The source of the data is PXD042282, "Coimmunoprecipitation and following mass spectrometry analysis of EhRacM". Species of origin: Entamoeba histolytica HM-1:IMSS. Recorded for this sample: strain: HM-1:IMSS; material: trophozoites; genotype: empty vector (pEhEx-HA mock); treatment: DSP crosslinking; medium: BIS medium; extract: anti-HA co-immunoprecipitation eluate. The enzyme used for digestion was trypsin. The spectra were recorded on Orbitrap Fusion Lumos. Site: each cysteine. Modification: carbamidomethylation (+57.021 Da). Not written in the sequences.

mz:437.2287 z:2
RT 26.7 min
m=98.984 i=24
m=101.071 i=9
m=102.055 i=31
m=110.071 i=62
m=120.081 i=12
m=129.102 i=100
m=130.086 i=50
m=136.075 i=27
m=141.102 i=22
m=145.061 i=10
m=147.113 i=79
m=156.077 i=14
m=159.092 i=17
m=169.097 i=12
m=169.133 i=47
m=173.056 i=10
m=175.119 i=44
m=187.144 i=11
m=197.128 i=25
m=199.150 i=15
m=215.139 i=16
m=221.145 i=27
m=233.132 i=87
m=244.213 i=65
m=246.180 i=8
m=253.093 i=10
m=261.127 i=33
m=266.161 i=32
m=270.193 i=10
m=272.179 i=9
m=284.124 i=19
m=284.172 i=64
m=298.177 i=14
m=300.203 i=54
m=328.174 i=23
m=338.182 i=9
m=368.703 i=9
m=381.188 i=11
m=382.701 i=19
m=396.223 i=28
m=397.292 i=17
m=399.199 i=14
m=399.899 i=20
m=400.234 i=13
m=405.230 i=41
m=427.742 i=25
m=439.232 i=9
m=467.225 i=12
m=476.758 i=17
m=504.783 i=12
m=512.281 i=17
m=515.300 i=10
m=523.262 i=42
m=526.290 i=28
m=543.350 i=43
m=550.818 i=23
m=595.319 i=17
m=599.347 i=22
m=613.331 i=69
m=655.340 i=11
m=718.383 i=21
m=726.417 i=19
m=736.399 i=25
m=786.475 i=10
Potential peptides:
#1 M(+15.99)LTLDHK (very strong)
Calculated mass: 872.4426 Da
Error: +0.3 ppm
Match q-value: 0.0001
Protein: Filopodin, putative (EHI_080740, C4M9P2)
Residues: 300-306
Taxon: Entamoeba histolytica
Matched peaks: y1 (147.113) | y2 (284.172) | y3 (399.199) | y4 (512.281) | y5 (613.331) | y6 (726.417) | b2 (261.127) | y1-H2O (129.102) | y1-NH3 (130.086) | y2-H2O (266.161) | y3-H2O (381.188) | y5-H2O (595.319) | b2-CH4SO (197.128) | b3-CH4SO (298.177) | b5-CH4SO (526.290) | a2 (233.132) | p-CH4SO(2+) (405.230) | int(TLDH) (467.225) | imm H (110.071)